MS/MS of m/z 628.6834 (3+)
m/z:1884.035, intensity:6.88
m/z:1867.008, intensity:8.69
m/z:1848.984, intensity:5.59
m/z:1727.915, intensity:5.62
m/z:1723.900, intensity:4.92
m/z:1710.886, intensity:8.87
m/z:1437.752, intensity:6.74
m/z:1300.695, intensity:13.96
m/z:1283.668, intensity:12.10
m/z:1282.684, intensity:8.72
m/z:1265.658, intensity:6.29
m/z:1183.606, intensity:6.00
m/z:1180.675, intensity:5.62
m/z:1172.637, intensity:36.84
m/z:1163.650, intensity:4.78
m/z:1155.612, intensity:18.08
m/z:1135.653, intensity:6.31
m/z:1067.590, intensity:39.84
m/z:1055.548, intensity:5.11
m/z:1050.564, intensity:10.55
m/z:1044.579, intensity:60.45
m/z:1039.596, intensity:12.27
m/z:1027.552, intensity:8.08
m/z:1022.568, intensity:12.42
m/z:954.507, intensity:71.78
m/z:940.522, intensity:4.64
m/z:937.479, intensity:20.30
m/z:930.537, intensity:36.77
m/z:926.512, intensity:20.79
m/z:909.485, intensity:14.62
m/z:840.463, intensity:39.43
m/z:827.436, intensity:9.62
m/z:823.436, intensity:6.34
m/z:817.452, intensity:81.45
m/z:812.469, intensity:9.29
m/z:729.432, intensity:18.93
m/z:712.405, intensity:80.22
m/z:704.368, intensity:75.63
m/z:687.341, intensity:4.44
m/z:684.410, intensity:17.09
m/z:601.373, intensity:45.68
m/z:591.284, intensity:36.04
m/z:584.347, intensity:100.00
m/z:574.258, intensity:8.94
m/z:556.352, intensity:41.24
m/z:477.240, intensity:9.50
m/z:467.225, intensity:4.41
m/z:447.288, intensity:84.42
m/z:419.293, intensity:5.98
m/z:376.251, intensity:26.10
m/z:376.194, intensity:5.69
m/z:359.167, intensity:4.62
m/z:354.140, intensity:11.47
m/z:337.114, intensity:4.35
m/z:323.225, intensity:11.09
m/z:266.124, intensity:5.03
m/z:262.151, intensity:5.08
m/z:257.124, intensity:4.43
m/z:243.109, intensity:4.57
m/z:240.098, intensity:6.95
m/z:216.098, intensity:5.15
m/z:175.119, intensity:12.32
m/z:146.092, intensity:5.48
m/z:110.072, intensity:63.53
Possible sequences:
1. (+304.21)-AAHQQNLLLNTNSR | 99%
Modifications: a TMTpro tag on the N-terminus
Explained intensity: 85%
Bonds covered: 13 of 13
From protein: 5-phosphohydroxy-L-lysine phospho-lyase (LOC103068075, A0A9F3QSN5)
Taxon: Python bivittatus
Order taken from the database: none
Fragment annotation:
175.119: y(1)
262.151: y(2)
376.194: y(3)
477.240: y(4)
591.284: y(5)
704.368: y(6)
817.452: y(7)
930.537: y(8)
1044.579: y(9)
1172.637: y(10)
1300.695: y(11)
1437.752: y(12)
376.251: b(1)
447.288: b(2)
584.347: b(3)
712.405: b(4)
840.463: b(5)
954.507: b(6)
1067.590: b(7)
1180.675: b(8)
359.167: y(3)-NH3
574.258: y(5)-NH3
687.341: y(6)-NH3
1027.552: y(9)-NH3
1155.612: y(10)-NH3
1282.684: y(11)-H2O
1283.668: y(11)-NH3
823.436: b(5)-NH3
937.479: b(6)-NH3
1050.564: b(7)-NH3
1163.650: b(8)-NH3
419.293: a(2)
556.352: a(3)
684.410: a(4)
812.469: a(5)
926.512: a(6)
1039.596: a(7)
1884.035: p
216.098: NT internal
243.109: QN internal
257.124: QQ internal
266.124: HQ internal
110.072: Imm-H

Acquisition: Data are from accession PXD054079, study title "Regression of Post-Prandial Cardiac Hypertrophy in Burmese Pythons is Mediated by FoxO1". Sample from Python bivittatus. The digesting enzyme was trypsin. The instrument used was Q Exactive HF-X. Multiply charged fragments may be listed at their singly charged m/z, since the data were charge-deconvoluted.